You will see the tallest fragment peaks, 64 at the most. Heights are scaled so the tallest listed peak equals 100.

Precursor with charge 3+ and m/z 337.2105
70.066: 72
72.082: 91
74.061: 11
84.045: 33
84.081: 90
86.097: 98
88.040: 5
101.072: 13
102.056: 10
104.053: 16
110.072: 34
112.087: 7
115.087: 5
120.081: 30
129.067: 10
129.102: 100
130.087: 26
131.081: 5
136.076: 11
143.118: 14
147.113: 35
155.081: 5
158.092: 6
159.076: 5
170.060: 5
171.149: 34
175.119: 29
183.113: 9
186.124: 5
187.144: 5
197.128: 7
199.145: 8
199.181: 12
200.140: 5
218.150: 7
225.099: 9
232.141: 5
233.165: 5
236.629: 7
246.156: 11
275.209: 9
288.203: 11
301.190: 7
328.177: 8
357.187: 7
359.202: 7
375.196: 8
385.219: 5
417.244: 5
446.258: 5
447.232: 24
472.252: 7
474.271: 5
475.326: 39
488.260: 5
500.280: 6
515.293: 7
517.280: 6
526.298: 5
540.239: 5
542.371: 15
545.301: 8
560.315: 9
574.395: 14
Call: KLHSQGVLK
P(correct): 0.60
Measured neutral mass: 1008.610 Da
Assignments:
- y1-H2O, 129.10
- Imm-L/I, 86.10
- Imm-V, 72.08
- Imm-K-NH3, 84.08
- y1, 147.11
- Imm-H, 110.07
- Imm-Q-NH3, 84.05
- y1-NH3, 130.09
- Imm-Q, 101.07
- y1(2+), 74.06

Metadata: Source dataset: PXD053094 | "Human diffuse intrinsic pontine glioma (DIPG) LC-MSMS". Species sampled: Homo sapiens. Recorded for this sample: material: anti-Flag immunoprecipitate from whole-cell lysate; extract: Flag affinity pull-down, SDS-PAGE gel bands. Cleaved with trypsin. Instrument = Q Exactive HF; fragmentation = HCD.